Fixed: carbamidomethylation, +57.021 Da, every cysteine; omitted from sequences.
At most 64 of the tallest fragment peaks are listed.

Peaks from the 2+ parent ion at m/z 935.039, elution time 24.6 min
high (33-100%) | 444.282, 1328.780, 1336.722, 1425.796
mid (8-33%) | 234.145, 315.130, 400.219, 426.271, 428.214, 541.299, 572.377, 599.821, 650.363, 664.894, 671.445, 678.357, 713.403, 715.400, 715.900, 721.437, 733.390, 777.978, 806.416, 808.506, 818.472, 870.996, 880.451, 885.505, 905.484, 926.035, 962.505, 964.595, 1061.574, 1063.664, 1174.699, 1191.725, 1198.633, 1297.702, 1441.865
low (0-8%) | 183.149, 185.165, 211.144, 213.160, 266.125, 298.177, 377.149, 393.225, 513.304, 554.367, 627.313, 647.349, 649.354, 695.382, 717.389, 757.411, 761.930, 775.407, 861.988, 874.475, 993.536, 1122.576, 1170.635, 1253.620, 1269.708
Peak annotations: 234.145 (y2) | 444.282 (y4) | 572.377 (y5) | 671.445 (y6) | 808.506 (y7) | 964.595 (y9) | 1063.664 (y10) | 1191.725 (y11) | 1328.780 (y12) | 664.894 (y12^2) | 1441.865 (y13) | 721.437 (y13^2) | 777.978 (y14^2) | 315.130 (b4) | 428.214 (b5) | 541.299 (b6) | 678.357 (b7) | 806.416 (b8) | 905.484 (b9) | 962.505 (b10) | 1061.574 (b11) | 1198.633 (b12) | 599.821 (b12^2) | 1297.702 (b13) | 649.354 (b13^2) | 1425.796 (b14) | 713.403 (b14^2) | 761.930 (b15^2) | 818.472 (b16^2) | 861.988 (b17^2) | 426.271 (y4-H2O) | 554.367 (y5-H2O) | 1174.699 (y11-NH3) | 400.219 (a5) | 513.304 (a6) | 650.363 (a7) | 1170.635 (a12) | 1269.708 (a13) | 926.035 (precursor-H2O^2) | 183.149 (internal PI-CO) | 211.144 (internal PI) | 266.125 (internal HQ) | 298.177 (internal PIS) | 393.225 (internal VGVH)
Candidates:
- AGADIIHQVGVHVKPISK | 0.99
Modifications: none
Molecular formula: C84H141N25O23
Matched intensity: 79%
Bond coverage: 14 of 17
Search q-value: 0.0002
Observed mass: 1868.063 Da

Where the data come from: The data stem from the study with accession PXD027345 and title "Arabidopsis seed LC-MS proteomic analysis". Biological source: Arabidopsis thaliana. Experimental condition: strain: Columbia-0; material: germinating seeds; genotype: wild type; extract: total protein, chloroform/methanol precipitation, tryptic digest. Protease used: trypsin. The spectra come from Q Exactive HF, and fragmentation was by HCD.